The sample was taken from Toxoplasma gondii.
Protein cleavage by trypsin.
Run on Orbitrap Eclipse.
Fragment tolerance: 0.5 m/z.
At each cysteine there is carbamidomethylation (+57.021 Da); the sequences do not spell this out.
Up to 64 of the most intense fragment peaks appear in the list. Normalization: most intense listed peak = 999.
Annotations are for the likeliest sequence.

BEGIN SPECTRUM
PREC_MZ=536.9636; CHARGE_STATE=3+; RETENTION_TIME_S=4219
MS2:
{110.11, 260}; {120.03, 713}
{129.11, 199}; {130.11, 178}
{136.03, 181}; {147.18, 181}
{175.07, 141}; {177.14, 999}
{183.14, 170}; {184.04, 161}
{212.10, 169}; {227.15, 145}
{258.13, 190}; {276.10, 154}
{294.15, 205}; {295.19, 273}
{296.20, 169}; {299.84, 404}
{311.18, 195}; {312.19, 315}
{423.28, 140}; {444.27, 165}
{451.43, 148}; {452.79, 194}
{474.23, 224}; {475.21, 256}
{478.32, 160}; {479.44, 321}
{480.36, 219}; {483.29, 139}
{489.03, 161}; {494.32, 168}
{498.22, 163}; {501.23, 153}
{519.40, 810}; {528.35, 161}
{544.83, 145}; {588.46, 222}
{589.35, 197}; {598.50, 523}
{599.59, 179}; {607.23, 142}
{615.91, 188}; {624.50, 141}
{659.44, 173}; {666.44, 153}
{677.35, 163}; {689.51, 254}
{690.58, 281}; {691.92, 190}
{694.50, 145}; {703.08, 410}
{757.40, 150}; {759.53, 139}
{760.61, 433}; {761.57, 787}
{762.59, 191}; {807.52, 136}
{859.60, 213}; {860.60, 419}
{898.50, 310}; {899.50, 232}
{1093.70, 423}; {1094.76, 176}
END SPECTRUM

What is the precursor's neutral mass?
It comes to 1607.869 Da, via (m/z − 1.00728) × 3.

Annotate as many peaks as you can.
{"177.14": "a2", "120.03": "immonium F", "598.50": "y5", "1093.70": "y10", "703.08": "y13²⁺", "299.84": "y5²⁺", "898.50": "b9", "110.11": "immonium H", "615.91": "y11²⁺", "147.18": "y1", "599.59": "y5 M+1", "1094.76": "y10 M+1", "501.23": "y4"}

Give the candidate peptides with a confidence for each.
GFSSHPLGDLPILQK
Match probability: 0.99
Alternatives: -

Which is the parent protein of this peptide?
Uncharacterized protein (TGME49_214310, S8GDQ1), residues 592 to 606.

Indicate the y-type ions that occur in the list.
y1, y4, y5, y10, y11 and y13.